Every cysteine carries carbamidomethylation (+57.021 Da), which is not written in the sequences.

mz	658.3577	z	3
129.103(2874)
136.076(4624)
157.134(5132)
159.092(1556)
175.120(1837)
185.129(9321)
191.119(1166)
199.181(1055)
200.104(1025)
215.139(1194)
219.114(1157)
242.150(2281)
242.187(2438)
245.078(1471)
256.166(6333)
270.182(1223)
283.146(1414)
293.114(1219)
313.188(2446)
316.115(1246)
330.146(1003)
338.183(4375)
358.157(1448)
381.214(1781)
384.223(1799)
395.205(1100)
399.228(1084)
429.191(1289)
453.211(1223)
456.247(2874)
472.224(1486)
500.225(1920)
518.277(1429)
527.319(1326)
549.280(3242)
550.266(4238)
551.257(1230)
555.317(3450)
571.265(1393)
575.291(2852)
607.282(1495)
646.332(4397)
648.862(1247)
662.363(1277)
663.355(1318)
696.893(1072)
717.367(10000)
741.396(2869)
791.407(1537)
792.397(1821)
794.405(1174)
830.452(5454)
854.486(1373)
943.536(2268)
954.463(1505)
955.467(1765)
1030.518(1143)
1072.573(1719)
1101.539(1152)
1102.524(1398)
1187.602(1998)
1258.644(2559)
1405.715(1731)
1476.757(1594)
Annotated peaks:
y3 +YAK 381.214
y4 +H 518.277
y5 +G 575.291
y6 +A 646.332
y7 +A 717.367
y8 +I 830.452
y9 +L 943.536
y10 +Q(deam) 1072.573
y11 +D 1187.602
y12 +A 1258.644
y13 +F 1405.715
y14 +A 1476.757
b2 +IA 185.129
b3 +A 256.166
b10 1030.518
y1-H2O 129.103
y15-NH3(2+) 794.405
a2 157.134
internal AF-CO 191.119
internal QA 200.104
internal AF 219.114
internal LQ 242.150
internal DQ(deam) 245.078
internal ALQ 313.188
internal ADQ(deam) 316.115
internal AALQ 384.223
internal AGHY 429.191
imm Y 136.076
Proposed peptides:
1) IAALQAFADQ(deam)LIAAGHYAK 0.99
Modified residues: deamidation on Q10
Monoisotopic mass: 1972.0418 Da
Error: +4.8 ppm
Measured neutral mass: 1972.051 Da
Order not shown by the fragments: I1-A2, L4-Q5, Y17-K19

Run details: The specimen is from Homo sapiens. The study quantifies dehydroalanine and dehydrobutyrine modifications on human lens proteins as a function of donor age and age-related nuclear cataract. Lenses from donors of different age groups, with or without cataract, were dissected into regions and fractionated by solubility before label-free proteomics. The sample: material: lens fiber cells; extract: urea-insoluble fraction; lens region: outer nucleus. Digest: trypsin. MS/MS on Q Exactive, fragmentation by HCD.